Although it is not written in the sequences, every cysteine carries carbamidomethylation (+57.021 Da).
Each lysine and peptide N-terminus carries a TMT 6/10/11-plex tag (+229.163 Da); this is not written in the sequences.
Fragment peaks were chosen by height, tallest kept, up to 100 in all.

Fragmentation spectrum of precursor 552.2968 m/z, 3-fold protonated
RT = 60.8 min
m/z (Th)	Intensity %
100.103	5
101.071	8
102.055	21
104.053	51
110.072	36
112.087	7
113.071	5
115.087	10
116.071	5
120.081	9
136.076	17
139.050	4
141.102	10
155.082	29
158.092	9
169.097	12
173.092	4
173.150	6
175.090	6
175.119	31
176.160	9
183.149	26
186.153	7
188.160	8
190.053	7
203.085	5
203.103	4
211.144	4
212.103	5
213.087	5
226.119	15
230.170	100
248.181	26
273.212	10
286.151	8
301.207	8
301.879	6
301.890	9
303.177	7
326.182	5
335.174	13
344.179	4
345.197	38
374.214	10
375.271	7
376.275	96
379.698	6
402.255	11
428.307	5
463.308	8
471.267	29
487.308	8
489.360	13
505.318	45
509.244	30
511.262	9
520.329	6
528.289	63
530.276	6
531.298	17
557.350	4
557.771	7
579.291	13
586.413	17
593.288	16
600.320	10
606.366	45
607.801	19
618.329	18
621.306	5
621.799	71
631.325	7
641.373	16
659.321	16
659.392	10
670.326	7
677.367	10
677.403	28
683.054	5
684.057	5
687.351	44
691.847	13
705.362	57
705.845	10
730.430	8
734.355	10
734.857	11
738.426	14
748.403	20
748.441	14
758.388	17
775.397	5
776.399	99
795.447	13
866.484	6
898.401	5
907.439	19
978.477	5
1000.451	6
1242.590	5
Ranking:
1. ATESSAMAATEK, 99%
Modifications: only the fixed ones; Intensity explained: 46%; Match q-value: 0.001; Source protein: NADH dehydrogenase [ubiquinone] 1 alpha subcomplex subunit 7 (Ndufa7, A0A068BGR9); Neutral mass: 1653.869 Da
Ions assigned: y1 376.275, y2 505.318, y3 606.366, y4 677.403, y5 748.441, b1 301.207, b2 402.255, b3 531.298, b4 618.329, b5 705.362, b6 776.399, b7 907.439, b8 978.477, y2-H2O 487.308, y4-H2O 659.392, y5-H2O 730.430, b4-H2O 600.320, b5-H2O 687.351, b6-H2O 758.388, a1 273.212, a5 677.367, a6 748.403, imm(E) 102.055, imm(M) 104.053, whole tag 230.170

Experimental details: Sampled organism(s): Mus musculus. The protease here was trypsin. Peptides were fragmented with HCD and the spectra were recorded on Q Exactive HF.